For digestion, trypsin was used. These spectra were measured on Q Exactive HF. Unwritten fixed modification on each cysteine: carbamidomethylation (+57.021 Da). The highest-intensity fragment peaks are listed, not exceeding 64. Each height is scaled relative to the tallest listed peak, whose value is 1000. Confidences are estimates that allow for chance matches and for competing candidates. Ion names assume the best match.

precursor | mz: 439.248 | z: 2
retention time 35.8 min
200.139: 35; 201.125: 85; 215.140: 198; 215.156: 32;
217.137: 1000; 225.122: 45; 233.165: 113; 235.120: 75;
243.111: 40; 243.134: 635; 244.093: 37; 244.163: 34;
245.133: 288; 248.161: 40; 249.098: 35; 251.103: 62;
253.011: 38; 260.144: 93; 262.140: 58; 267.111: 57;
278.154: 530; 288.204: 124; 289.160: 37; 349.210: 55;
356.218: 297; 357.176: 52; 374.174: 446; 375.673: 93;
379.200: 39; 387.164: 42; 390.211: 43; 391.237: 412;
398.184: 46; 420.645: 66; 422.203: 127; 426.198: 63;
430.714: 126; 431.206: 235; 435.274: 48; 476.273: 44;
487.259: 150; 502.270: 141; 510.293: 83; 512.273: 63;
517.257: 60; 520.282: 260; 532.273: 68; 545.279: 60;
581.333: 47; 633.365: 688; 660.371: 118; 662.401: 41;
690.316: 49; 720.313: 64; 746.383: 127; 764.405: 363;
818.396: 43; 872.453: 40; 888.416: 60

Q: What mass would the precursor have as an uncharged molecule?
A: The calculation (m/z − 1.00728) × 2 returns 876.481 Da.

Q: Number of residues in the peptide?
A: Residues: 7.

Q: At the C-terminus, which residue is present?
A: K, lysine.

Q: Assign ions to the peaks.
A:
| m/z | ion |
|---|---|
| 278.154 | y2 |
| 391.237 | y3 |
| 520.282 | y4 |
| 633.365 | y5 |
| 764.405 | y6 |
| 245.133 | b2 |
| 487.259 | b4 |
| 260.144 | y2-H2O |
| 502.270 | y4-H2O |
| 217.137 | a2 |
| 215.140 | int IE-CO |
| 225.122 | int IE-H2O |
| 243.134 | int IE |
| 356.218 | int IEI |
| 374.174 | int MIE |

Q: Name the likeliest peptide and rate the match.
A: LMIEIMK (confidence 99%)

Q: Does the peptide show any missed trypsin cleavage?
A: No site was missed.